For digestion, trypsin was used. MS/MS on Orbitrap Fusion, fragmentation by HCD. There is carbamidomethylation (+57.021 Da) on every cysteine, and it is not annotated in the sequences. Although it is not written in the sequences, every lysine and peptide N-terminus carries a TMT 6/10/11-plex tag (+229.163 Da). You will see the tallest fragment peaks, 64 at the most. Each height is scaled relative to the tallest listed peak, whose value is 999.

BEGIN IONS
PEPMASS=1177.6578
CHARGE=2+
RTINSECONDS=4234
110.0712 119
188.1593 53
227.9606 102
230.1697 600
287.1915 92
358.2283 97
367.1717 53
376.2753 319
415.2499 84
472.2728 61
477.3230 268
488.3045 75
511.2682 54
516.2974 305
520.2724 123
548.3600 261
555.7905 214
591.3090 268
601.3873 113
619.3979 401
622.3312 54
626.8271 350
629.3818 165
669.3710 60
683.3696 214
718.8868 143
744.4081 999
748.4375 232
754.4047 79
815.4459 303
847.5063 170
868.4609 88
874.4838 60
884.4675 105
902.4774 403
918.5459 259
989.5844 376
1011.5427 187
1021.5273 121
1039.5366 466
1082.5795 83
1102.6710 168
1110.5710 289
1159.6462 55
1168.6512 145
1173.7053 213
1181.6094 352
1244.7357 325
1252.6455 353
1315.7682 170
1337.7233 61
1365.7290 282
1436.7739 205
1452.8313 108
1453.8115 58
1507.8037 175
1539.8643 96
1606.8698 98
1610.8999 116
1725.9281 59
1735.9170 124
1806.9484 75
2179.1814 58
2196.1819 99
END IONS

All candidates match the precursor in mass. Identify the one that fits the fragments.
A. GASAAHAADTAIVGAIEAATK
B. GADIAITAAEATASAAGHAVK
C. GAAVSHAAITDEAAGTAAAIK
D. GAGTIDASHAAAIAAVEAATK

D, i.e. GAGTIDASHAAAIAAVEAATK. Matches (b and y ions) = 15 for A, 3 for B, 3 for C and 41 for D.

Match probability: 99%
Peak annotations: b6 (744.4081), whole tag (230.1697), b9 (1039.5366), b8 (902.4774), y4 (619.3979), y8 (989.5844), b12 (1252.6455), b11 (1181.6094), b12^2 (626.8271), y11 (1244.7357), y1 (376.2753), b4 (516.2974), b7 (815.4459), b10 (1110.5710), b13 (1365.7290), b11^2 (591.3090), y2 (477.3230), y3 (548.3600), y7 (918.5459), y5 (748.4375), b13^2 (683.3696), b10^2 (555.7905), y10 (1173.7053), b14 (1436.7739), a9 (1011.5427), b15 (1507.8037), y12 (1315.7682), y6 (847.5063), y9 (1102.6710), b5 (629.3818), p-H2O^2 (1168.6512), b14^2 (718.8868), b17 (1735.9170), b9-H2O (1021.5273), imm H (110.0712), y15 (1610.8999), y4-H2O (601.3873), y13 (1452.8313), b8-H2O (884.4675), b16 (1606.8698), b2 (358.2283), y14 (1539.8643), b1 (287.1915), b17^2 (868.4609), b3 (415.2499), a10 (1082.5795), b15^2 (754.4047), a4 (488.3045), b18 (1806.9484), a8 (874.4838), y16 (1725.9281), int(ASHA) (367.1717)